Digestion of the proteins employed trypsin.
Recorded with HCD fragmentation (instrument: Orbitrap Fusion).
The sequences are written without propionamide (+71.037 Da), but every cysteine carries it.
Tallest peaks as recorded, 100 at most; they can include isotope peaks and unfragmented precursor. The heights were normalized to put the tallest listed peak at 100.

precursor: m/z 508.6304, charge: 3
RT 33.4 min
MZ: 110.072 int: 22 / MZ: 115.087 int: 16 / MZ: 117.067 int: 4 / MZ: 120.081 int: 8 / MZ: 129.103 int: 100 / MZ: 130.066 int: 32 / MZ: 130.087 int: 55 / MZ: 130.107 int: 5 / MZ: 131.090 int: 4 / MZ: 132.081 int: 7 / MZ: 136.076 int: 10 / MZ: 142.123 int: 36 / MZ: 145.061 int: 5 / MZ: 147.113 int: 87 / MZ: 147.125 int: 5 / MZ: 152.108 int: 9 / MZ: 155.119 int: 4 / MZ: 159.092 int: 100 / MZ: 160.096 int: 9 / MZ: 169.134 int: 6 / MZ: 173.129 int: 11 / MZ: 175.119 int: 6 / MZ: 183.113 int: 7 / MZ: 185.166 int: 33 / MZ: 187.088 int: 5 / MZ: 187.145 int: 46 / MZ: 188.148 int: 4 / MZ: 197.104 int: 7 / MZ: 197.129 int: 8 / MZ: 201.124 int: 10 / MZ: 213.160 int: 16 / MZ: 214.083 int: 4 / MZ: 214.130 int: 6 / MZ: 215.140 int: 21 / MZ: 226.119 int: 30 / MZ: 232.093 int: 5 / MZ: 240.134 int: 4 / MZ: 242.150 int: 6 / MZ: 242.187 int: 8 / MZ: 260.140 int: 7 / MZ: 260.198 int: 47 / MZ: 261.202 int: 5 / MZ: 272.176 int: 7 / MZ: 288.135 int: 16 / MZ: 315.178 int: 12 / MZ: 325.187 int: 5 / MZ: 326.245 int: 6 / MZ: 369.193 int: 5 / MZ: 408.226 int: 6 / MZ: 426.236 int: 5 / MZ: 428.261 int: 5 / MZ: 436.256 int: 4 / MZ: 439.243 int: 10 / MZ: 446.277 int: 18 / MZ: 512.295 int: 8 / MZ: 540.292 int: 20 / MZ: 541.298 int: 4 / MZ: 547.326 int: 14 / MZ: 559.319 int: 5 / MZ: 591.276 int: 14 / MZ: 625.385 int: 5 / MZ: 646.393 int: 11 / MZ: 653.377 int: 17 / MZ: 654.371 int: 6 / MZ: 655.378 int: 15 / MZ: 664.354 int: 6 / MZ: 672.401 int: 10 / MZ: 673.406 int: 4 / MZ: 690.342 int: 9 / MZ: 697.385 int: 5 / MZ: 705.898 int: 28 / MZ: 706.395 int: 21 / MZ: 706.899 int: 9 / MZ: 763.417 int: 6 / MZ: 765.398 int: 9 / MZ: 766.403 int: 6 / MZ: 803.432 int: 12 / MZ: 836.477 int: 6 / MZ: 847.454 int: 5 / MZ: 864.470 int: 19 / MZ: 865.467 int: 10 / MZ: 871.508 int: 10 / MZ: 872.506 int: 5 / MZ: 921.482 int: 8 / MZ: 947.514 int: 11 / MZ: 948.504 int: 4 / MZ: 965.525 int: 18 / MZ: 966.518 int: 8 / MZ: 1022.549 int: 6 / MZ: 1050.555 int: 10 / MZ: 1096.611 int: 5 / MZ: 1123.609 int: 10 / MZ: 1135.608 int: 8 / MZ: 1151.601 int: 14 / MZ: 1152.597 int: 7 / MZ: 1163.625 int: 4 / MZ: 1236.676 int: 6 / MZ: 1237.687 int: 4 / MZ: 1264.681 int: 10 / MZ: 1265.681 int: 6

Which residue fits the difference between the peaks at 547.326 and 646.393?
The difference is 99.067, which corresponds to valine (V), residue mass 99.068.

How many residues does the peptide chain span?
It contains 13 residues.

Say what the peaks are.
{"147.11": "y1+", "260.20": "y2+", "446.28": "y3+", "547.33": "y4+", "646.39": "y5+", "871.51": "y7+", "436.26": "y7++", "1096.61": "y9+", "655.38": "y11++", "705.90": "y12++", "215.14": "b2+", "428.26": "b4+", "653.38": "b6+", "1264.68": "b11+", "129.10": "y1-H2O+", "130.09": "y1-NH3+", "242.19": "y2-H2O+", "697.39": "y12-NH3++", "197.13": "b2-H2O+", "187.15": "a2+", "173.13": "int(VT-CO)", "183.11": "int(VT-H2O)", "201.12": "int(VT)", "214.13": "int(GR)", "226.12": "int(PQ)", "260.14": "int(TW-CO)", "288.14": "int(TW)", "315.18": "int(TGR)", "325.19": "int(PQV)", "426.24": "int(PQVT)", "439.24": "int(GRPQ)", "159.09": "imm W", "130.11": "y1-H2O+ isotope", "131.09": "y1-NH3+ isotope", "160.10": "imm W isotope", "188.15": "a2+ isotope", "261.20": "y2+ isotope", "706.40": "y12++ isotope", "706.90": "y12++ 2nd isotope", "872.51": "y7+ isotope", "1265.68": "b11+ isotope"}

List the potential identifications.
1. ITGRPQPQVTWLK | 0.99

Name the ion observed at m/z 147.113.
Ion: y1+. m/z: 147.113. Corresponds to the last residue (K), charge 1+.